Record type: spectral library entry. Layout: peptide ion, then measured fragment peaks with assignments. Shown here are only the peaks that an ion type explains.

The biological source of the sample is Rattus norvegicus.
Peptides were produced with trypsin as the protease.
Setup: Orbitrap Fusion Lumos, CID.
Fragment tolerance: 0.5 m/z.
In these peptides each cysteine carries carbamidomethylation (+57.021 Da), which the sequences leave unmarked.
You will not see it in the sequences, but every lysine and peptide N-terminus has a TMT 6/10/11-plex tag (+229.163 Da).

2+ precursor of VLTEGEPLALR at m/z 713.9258
329.33; 115 [b1]
442.30; 140 [b2]
543.38; 86 [b3]
569.38; 589 [y5]
672.54; 285 [b4]
704.80; 1000 [precursor-H2O^2]
755.41; 256 [y7]
858.52; 808 [b6]
884.45; 82 [y8]
985.49; 233 [y9]
1098.68; 649 [y10]
Probability: 99%